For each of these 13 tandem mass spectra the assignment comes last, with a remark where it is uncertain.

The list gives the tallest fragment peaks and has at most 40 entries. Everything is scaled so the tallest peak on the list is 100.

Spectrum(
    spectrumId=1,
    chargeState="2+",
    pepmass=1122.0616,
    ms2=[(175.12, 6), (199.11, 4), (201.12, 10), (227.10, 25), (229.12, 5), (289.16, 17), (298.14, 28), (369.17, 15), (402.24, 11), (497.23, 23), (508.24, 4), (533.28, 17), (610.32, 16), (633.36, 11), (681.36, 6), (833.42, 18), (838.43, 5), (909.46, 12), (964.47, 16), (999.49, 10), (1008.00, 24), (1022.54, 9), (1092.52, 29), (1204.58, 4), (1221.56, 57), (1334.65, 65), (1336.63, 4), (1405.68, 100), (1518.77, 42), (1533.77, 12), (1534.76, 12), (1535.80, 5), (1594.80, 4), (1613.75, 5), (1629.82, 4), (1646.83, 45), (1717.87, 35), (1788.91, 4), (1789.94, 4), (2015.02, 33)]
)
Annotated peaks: 175.12 y1 +R, 289.16 y3 +GG, 402.24 y4 +L, 533.28 y5 +M, 833.42 y8 +NSV, 964.47 y9 +M, 1092.52 y10 +Q, 1221.56 y11 +E, 1334.65 y12 +L, 1405.68 y13 +A, 1518.77 y14 +L, 1646.83 y15 +Q, 1717.87 y16 +A, 1788.91 y17 +A, 2015.02 y19 +PE, 1008.00 y19^2+, 229.12 b2 +EV, 838.43 b8, 909.46 b9 +A, 1022.54 b10 +L, 1629.82 y15-17, 999.49 y19-17^2+, 508.24 b5-18, 201.12 a2, 199.11 PE-28 internal, 227.10 PE internal, 298.14 PEA internal, 369.17 PEAA internal, 497.23 PEAAQ internal, 610.32 PEAAQL internal
First choice: EVPEAAQLALEQMNSVMLGGR (prob. 0.99)
Species: Homo sapiens
Order not shown by the fragments: E1-V2, P3-E4, N14-V16

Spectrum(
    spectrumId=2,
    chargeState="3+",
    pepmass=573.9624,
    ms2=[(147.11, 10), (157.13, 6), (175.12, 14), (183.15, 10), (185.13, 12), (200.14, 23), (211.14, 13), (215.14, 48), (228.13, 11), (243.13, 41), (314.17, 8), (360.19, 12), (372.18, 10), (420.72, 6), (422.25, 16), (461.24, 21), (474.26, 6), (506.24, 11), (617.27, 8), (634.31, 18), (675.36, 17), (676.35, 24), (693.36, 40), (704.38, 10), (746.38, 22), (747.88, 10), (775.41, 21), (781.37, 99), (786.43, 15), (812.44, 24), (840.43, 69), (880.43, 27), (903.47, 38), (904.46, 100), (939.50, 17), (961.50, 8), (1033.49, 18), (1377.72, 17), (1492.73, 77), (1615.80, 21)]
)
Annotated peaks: 147.11 y1 +K, 506.24 y4 +EET, 634.31 y5 +Q, 781.37 y6 +F, 880.43 y7 +V, 422.25 b4, 693.36 b7 +PSS, 840.43 b8 +F, 420.72 b8^2+, 939.50 b9 +V, 617.27 y5-17, 675.36 b7-18, 812.44 a8
First choice: RPPAPSSFVFQEETK (prob. 0.99)
Species: Homo sapiens
Order not shown by the fragments: R1-A4, P5-S7, E12-T14

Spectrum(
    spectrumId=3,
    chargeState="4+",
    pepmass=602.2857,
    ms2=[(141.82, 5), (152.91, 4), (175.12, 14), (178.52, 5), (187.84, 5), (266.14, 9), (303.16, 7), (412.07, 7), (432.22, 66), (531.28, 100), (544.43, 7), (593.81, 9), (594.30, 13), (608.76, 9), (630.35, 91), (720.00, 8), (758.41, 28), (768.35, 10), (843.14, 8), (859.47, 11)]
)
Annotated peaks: 175.12 y1 +R, 432.22 y3 +QE, 531.28 y4 +V, 266.14 y4^2+, 758.41 y6 +LN, 859.47 y7 +T
First choice: SSYAEMEVMKM(+15.99)IMTLNVQER (prob. 0.25) / SSYAEMEVM(+15.99)KMIMTLNVQER (prob. 0.20) / SSYAEM(+15.99)EVMKMIMTLNVQER (prob. 0.20) / SSYAEMEVMKMIM(+15.99)TLNVQER (prob. 0.20)
Species: Homo sapiens

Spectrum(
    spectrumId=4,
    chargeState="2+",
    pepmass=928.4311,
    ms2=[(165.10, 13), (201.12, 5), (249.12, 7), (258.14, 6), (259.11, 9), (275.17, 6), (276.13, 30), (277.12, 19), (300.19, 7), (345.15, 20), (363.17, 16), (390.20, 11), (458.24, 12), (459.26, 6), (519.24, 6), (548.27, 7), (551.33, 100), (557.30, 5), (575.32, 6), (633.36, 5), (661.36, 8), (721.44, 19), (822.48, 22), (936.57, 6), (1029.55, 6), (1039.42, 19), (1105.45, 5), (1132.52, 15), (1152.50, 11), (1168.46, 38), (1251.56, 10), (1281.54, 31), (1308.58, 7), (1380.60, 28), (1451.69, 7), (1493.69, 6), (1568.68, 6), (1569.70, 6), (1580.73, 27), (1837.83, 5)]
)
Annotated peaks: 275.17 y2 +QK, 390.20 y3 +D, 519.24 y4 +E, 1168.46 y8, 1281.54 y9 +I, 1380.60 y10 +V, 1493.69 y11 +I, 1580.73 y12 +S, 276.13 b2 +FQ, 363.17 b3 +S, 575.32 b5 +IV, 258.14 y2-17, 259.11 b2-17, 345.15 b3-18, 458.24 b4-18, 557.30 b5-18, 201.12 SI internal, 300.19 SIV internal
First choice: FQSIVIGC(+305.07)ALEDQK (prob. 0.85)
Species: Homo sapiens
Order not shown by the fragments: F1-Q2, G7-L10, Q13-K14

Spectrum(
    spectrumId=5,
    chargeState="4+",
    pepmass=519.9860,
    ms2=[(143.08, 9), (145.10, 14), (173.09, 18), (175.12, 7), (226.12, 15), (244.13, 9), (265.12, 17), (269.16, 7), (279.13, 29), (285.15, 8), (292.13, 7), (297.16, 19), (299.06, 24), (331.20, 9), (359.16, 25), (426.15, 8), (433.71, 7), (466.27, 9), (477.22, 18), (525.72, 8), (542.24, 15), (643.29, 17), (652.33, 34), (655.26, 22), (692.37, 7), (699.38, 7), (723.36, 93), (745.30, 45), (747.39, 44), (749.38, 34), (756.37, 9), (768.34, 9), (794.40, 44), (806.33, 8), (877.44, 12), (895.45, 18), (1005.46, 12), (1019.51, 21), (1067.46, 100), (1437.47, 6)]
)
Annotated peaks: 426.15 y3 +C(+119.00)GK, 655.26 y6 +GTA, 768.34 y7 +L, 477.22 b9^2+, 1067.46 b10 +N, 525.72 b10-17^2+
First choice: TGVHHYSGNNIELGTAC(+119.00)GK (prob. 0.40)

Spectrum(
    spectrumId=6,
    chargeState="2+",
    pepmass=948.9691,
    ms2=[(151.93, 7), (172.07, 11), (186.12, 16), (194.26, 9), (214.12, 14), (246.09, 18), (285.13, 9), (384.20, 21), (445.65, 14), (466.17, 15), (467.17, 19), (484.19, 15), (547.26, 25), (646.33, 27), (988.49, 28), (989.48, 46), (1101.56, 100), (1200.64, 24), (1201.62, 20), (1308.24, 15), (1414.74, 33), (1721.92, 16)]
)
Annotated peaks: 484.19 y4, 384.20 b3 +VFH, 547.26 b4 +Y, 646.33 b5 +V, 988.49 b8 +LDN, 1101.56 b9 +L, 1200.64 b10 +V, 466.17 y4-18, 172.07 NG internal, 186.12 VN-28 internal, 214.12 VN internal, 246.09 MN internal, 285.13 FH internal
First choice: VFHYVLDNLVNVMNGY (prob. 0.90)
Species: Homo sapiens
Order not shown by the fragments: V1-H3, L6-N8, N11-V12, M13-Y16

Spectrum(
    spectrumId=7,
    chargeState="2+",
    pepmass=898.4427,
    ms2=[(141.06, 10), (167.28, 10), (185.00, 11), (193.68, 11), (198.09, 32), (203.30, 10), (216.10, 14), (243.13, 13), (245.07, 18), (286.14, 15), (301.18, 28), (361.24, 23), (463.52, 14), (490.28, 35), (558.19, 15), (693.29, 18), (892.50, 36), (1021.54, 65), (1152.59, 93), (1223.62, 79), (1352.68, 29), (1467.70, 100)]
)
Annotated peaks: 361.24 y3 +TLK, 490.28 y4 +E, 892.50 y7 +W(+3.99)LV, 1021.54 y8 +E, 1152.59 y9 +M, 1223.62 y10 +A, 1352.68 y11 +E, 1467.70 y12 +D, 216.10 b3 +GTG, 141.06 b2-18, 198.09 b3-18, 245.07 DE internal, 286.14 GLD internal
First choice: GTGLDEAMEW(+3.99)LVETLK (prob. 0.85)
Species: Homo sapiens
Order not shown by the fragments: G1-G3, W10-V12, T14-K16

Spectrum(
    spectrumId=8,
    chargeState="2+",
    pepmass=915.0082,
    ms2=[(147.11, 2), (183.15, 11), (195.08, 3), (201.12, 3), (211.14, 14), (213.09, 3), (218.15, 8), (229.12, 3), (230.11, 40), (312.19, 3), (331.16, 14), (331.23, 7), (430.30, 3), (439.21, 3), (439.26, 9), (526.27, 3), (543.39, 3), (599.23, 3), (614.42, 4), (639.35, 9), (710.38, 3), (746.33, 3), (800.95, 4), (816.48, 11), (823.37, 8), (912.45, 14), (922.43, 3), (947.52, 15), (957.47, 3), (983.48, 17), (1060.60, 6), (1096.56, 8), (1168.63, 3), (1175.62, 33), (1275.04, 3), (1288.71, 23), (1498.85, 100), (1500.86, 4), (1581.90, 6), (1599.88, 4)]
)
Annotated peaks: 147.11 y1 +K, 218.15 y2 +A, 331.23 y3 +L, 430.30 y4 +V, 543.39 y5 +L, 614.42 y6 +A, 816.48 y8 +SD, 947.52 y9 +M, 1060.60 y10 +L, 1175.62 y11 +D, 1288.71 y12 +L, 1498.85 y14 +PL, 230.11 b2 +TQ, 331.16 b3 +T, 201.12 y2-17, 213.09 b2-17, 183.15 PL-28 internal, 211.14 PL internal, 229.12 LD internal, 312.19 TPL internal
First choice: TQTPLLDLMSDALVLAK (prob. 0.99)
Species: Homo sapiens
Order not shown by the fragments: T1-Q2, P4-L5, S10-D11

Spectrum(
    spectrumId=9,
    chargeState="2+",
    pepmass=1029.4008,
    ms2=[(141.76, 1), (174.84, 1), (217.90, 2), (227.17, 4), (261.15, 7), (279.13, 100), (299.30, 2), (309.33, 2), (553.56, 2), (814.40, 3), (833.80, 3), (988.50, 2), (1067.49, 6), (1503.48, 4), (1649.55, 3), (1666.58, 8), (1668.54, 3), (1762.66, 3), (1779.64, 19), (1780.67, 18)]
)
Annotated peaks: 279.13 y2 +PY, 1666.58 b15, 833.80 b15^2+, 1779.64 b16 +I, 1649.55 b15-17, 1762.66 b16-17
First choice: M(+15.99)SCMDNKDGSCSVEYIPY (prob. 0.30) / MSCM(+15.99)DNKDGSCSVEYIPY (prob. 0.30)

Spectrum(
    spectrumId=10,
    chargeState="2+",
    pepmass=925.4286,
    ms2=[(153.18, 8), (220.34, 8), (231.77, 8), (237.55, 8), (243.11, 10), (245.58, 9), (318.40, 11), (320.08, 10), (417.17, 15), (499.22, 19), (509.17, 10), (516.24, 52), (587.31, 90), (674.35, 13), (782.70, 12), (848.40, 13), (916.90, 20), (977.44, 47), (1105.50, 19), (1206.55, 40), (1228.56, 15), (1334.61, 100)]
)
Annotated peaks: 587.31 y5, 674.35 y6 +S, 848.40 y8 +SS, 977.44 y9 +E, 1105.50 y10 +Q, 1206.55 y11 +T, 1334.61 y12 +Q, 417.17 b4, 516.24 b5 +V, 499.22 b5-17, 916.90 p-17^2+, 243.11 QN internal
First choice: SSQNVQTQESSSPQSQK (prob. 0.99)
Species: Homo sapiens
Order not shown by the fragments: S1-N4, P13-K17

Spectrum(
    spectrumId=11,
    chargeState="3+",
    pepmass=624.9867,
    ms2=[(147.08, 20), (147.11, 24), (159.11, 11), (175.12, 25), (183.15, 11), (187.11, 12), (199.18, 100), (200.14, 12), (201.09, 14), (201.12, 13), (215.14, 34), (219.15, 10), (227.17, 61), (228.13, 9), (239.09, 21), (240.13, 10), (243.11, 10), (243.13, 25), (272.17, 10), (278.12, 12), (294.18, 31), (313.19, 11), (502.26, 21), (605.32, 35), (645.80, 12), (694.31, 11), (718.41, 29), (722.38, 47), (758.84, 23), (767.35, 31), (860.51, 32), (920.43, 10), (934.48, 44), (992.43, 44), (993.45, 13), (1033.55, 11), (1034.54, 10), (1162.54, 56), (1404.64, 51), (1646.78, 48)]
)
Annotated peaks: 147.11 y1 +K, 294.18 y2 +F, 992.43 y8, 1162.54 y10 +GI, 645.80 y12^2+ +GA, 1404.64 y13 +N, 767.35 y14^2+ +E, 1646.78 y15 +L, 227.17 b2 +LL, 694.31 y13-17^2+, 199.18 a2, 200.14 IN-28 internal, 215.14 LE-28 internal, 228.13 IN internal, 243.11 NGA internal, 243.13 LE internal
First choice: LLLENGAGINTH(+15.99)SNEFK (prob. 0.70)

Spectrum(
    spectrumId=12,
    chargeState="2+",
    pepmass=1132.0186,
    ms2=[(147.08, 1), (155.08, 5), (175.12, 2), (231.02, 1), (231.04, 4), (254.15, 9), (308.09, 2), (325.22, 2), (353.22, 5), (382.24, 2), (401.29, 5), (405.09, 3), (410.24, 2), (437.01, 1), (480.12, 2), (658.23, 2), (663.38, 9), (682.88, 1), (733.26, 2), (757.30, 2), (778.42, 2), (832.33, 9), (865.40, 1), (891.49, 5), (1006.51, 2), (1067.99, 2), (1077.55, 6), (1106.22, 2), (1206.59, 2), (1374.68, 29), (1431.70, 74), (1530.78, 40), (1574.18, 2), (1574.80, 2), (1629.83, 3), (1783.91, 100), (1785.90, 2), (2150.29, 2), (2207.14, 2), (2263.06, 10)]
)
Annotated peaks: 175.12 y1 +R, 401.29 y3 +II, 663.38 y5 +FD, 891.49 y7 +ID, 1006.51 y8 +D, 1077.55 y9 +A, 1206.59 y10 +E, 1374.68 y12 +PA, 1431.70 y13 +G, 1530.78 y14 +V, 1629.83 y15 +V, 1783.91 y17 +PG, 480.12 b2 +C(+305.07)A, 733.26 b5 +PGV, 832.33 b6 +V, 155.08 PG internal, 254.15 PGV internal, 353.22 PGVV internal, 410.24 PGVVG internal
First choice: C(+305.07)APGVVGPAEADIDFDIIR (prob. 0.85)
Species: Homo sapiens
Order not shown by the fragments: C1-A2, P3-G4, P8-A9, I13-D14, F15-D16

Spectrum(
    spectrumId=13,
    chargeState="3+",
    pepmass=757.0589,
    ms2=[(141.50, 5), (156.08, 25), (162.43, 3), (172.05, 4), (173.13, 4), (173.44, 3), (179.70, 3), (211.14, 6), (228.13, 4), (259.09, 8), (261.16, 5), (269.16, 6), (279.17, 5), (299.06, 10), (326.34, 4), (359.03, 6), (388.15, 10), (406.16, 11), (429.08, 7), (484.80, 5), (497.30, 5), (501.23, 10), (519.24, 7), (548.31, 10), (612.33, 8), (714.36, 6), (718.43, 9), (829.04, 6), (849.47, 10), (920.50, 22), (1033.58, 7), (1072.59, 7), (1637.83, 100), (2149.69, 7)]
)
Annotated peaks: 156.08 y1 +H, 269.16 y2 +L, 714.36 y12^2+, 1637.83 y14 +PI, 259.09 b2 +EE, 406.16 b3 +F, 519.24 b4 +L, 388.15 b3-18, 501.23 b4-18, 211.14 IP internal, 228.13 QV internal, 261.16 FL internal
First choice: EEFLIPIYHQVAVQFADLH (prob. 0.90)
Species: Homo sapiens
Order not shown by the fragments: P6-I7, Y8-D17

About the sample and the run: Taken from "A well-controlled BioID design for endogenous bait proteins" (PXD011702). Source organism: Homo sapiens. Peptides were produced with trypsin as the protease. Tandem mass spectra were obtained on Q Exactive. Fragments with a clear isotope pattern were recalculated as singly charged ions.